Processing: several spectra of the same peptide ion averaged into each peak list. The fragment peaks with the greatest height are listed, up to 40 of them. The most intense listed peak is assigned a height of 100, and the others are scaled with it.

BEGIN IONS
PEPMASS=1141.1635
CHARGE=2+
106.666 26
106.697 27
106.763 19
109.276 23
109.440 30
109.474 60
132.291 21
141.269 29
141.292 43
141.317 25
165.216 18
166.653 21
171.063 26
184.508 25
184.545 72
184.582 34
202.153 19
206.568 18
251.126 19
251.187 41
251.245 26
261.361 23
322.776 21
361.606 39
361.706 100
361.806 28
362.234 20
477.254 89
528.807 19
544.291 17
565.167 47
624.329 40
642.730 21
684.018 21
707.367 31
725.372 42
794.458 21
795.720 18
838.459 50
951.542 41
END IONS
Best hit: [+304.2054]-GDFTILLSHIVLGC[+57.0215]K[+304.2054] - very likely
Modifications: an iTRAQ 8-plex tag on the N-terminus, carbamidomethylation on C14 and an iTRAQ 8-plex tag on K15 | Calculated mass: 2280.3125 Da | Matched intensity: 24% | Bonds covered: 6 of 14 | Protein: Fructose-1,6-bisphosphatase, cytosolic (CYFBP, Q9MA79) | Position in protein: 31-45 | Species: Arabidopsis thaliana | Stretches of unproven order: L7-K15
Annotated peaks: b2 at 477.254, b5 at 838.459, b4 at 725.372, b6 at 951.542, b3 at 624.329, b4-H2O at 707.367, b1 at 362.234

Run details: The sample was sourced from Arabidopsis thaliana. Fragmentation mode: HCD.